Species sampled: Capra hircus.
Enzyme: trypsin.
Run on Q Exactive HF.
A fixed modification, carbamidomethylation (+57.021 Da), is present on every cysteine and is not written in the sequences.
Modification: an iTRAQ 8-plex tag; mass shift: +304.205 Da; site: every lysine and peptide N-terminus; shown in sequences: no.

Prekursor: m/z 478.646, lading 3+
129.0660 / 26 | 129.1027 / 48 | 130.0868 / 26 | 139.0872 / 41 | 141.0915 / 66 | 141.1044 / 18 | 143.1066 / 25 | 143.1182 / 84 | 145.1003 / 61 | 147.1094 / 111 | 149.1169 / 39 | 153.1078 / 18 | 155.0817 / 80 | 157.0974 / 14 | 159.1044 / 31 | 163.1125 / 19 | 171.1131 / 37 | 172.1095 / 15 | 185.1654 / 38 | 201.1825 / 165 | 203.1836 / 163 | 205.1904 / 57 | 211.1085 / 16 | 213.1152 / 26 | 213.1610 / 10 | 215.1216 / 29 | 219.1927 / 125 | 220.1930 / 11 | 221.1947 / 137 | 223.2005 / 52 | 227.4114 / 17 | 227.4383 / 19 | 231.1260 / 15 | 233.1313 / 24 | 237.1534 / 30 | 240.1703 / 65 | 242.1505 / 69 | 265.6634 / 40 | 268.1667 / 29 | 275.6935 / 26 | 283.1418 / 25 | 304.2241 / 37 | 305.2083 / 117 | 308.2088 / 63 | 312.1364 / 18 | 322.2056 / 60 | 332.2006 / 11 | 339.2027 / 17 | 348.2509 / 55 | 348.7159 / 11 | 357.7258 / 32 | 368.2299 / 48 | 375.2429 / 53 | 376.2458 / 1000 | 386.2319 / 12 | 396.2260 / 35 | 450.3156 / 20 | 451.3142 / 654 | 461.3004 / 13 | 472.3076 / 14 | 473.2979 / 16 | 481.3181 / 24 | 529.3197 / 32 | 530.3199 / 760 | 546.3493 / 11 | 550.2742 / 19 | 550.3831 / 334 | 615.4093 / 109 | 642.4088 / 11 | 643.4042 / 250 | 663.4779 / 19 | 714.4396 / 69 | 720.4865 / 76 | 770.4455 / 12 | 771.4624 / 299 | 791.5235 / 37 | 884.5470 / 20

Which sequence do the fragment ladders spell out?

The precursor sits at m/z 478.646 with charge 3+, so the neutral mass is 1432.916 Da.

y series, read from the C-terminus, starting from water plus a proton (19.018):
y1 451.3142: +432.2964 = K(+304.21)
y2 550.3831: +99.0689 = V
y4 720.4865: +170.1034 = a gap consistent with A + V, or G + L/I
y5 791.5235: +71.0370 = A
Going from the last y ion to the whole peptide (MH+): 642.40 = a gap (residues unknown)

b ions: N-terminus first, starting mass one proton (1.007):
b1 376.2458: +375.2385 = A with the terminal +304.21
b2 473.2979: +97.0521 = P
b3 530.3199: +57.0220 = G
b4 643.4042: +113.0843 = L/I
b5 714.4396: +71.0354 = A
b6 771.4624: +57.0228 = G
b7 884.5470: +113.0846 = L/I
The whole peptide (MH+ - H2O) lies 531.37 above the last b ion, matching a gap consistent with K(+304.21) + V

Peptide: APGIAGLVK | calculated mass: 1432.923 Da. Caveat: nothing in these steps tells L from I.

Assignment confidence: 99%
Fragment assignments:
y1: 451.3142
y2: 550.3831
y2++: 275.6935
y4: 720.4865
y5: 791.5235
y7++: 481.3181
b1: 376.2458
b2: 473.2979
b3: 530.3199
b4: 643.4042
b5: 714.4396
b6: 771.4624
b7: 884.5470
a1: 348.2509
a4: 615.4093
int. AG: 129.0660
int. GI-CO: 143.1182
int. PG: 155.0817
int. GI: 171.1131
int. GIA: 242.1505
int. PGIA: 339.2027
intact tag: 305.2083